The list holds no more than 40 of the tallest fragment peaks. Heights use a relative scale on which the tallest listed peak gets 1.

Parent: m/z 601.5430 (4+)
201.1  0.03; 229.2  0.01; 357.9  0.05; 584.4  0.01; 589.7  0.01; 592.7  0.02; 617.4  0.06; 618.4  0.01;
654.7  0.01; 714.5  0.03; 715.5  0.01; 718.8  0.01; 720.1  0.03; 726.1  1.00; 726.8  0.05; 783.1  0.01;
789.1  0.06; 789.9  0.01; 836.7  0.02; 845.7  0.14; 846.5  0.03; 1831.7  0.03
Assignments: 201.1 a2, 229.2 b2, 357.9 y6(2+), 617.4 y5, 618.4 y5 13C, 714.5 y6, 715.5 y6 13C, 726.1 y18(3+), 789.1 b13(2+), 836.7 b14-18(2+), 845.7 b14(2+)
Sequence: DIGKYFDEQVHEDLPPEIMK
Chance of being right: 0.90
Molecular formula: C108H163N25O35S; Error: -1.5 ppm; Bonds covered: 4 of 19; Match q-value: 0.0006; Order not shown by the fragments: D1-I2, G3-D13, P16-K20

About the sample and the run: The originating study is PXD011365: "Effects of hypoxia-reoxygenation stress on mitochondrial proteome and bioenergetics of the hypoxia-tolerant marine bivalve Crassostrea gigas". organism=Magallana gigas. Conditions of this sample: material: gill mitochondria; extract: phosphoprotein-enriched mitochondrial proteins. Enzyme used for proteolysis: trypsin. MS2 resolution: low (0.5 m/z tolerance).